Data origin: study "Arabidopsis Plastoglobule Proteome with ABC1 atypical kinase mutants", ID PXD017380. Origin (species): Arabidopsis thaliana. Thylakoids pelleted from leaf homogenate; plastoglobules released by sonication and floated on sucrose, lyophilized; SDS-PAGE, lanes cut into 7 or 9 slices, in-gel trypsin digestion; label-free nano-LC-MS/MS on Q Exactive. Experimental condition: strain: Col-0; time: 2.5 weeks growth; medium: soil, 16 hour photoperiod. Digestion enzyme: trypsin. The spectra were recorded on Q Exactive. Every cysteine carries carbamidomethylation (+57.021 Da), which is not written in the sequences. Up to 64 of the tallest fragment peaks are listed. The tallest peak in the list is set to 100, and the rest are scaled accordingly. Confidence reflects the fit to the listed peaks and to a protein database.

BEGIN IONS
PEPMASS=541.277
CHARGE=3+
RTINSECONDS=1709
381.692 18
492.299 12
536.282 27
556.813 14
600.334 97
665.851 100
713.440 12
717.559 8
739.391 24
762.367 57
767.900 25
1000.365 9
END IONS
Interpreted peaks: y(6) (713.440); y(8)++ +NR (492.299); y(9)++ +E (556.813); y(10)++ +S (600.334); y(11)++ +M (665.851); y(12)++ +F (739.391); y(13)++ +G (767.900)
Call: SGFMSENRPVQTLR, 99%
Monoisotopic mass: 1620.8042 Da
Explained intensity: 71%
Bond coverage: 7 of 13
Precursor neutral mass: 1620.809 Da
Cleavage: one end was not made by the enzyme
Residues the ladder does not order: N7-R8, P9-R14